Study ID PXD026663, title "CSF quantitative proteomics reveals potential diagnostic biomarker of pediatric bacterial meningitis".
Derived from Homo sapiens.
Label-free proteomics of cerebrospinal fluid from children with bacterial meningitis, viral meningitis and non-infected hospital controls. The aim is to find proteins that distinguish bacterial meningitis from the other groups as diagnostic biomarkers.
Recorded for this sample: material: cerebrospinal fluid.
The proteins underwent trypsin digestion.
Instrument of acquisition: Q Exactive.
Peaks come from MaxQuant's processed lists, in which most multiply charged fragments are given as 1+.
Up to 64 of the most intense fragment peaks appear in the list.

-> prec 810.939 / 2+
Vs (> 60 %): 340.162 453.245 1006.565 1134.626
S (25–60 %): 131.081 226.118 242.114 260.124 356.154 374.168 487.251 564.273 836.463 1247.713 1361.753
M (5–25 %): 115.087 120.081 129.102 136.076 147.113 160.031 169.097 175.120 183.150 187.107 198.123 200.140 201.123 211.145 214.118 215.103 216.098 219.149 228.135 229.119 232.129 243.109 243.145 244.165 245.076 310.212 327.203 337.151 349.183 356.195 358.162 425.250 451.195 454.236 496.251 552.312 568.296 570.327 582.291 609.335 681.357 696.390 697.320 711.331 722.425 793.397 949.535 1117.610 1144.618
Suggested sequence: [Carbamidomethyl]-TTNIQGINLLFSSR
Match probability: 65%
Also possible: something unlisted (confidence 35%)
Precursor neutral mass: 1619.863 Da
Fragment ions:
y1 +R	175.12
y3 +SS	349.18
y4 +F	496.25
y5 +L	609.34
y6 +L	722.43
y7 +N	836.46
y9 +GI	1006.57
y10 +Q	1134.63
y11 +I	1247.71
y12 +N	1361.75
b2 +[Carbamidomethyl]-TT	260.12
b3 +N	374.17
b4 +I	487.25
b2-H2O	242.11
b3-H2O	356.15
a1	131.08
a2	232.13
int. NI-CO	200.14
int. TN	216.10
int. NI	228.14
int. NIQ	356.20
imm F	120.08